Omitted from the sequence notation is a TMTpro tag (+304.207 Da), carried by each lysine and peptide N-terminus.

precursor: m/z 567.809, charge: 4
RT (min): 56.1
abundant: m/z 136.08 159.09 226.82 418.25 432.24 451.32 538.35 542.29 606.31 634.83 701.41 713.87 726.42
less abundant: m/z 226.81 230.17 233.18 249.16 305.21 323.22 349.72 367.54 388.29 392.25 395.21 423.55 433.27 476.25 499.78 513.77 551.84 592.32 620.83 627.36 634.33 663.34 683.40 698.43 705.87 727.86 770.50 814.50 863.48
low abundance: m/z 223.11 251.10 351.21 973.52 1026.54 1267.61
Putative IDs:
1. QHGVHYGQGWLYSK (very high)
Modifications: only the fixed ones
Elemental formula: C93[13C]14H156N24[15N]4O26
Theoretical neutral mass: 2267.2097 Da
Cleavages seen: 12 of 13
Measured neutral mass: 2267.207 Da
Residues whose order the peaks leave open: H2-G3
Ion assignments: {"136.08": "Imm-Y", "159.09": "Imm-W", "223.11": "int(YS-CO)", "251.10": "int(YS)", "305.21": "tag ion", "351.21": "y3++", "423.55": "b9+++", "432.24": "b5++", "433.27": "b1+", "451.32": "y1+", "513.77": "b6++", "538.35": "y2+", "542.29": "b7++", "606.31": "b8++", "627.36": "b3+", "634.83": "b9++", "683.40": "y3-H2O+", "698.43": "a4+", "701.41": "y3+", "726.42": "b4+", "727.86": "b10++", "814.50": "y4+", "863.48": "b5+", "1026.54": "b6+"}

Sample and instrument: The enzyme used for digestion was trypsin. Instrument of acquisition: Orbitrap Fusion Lumos.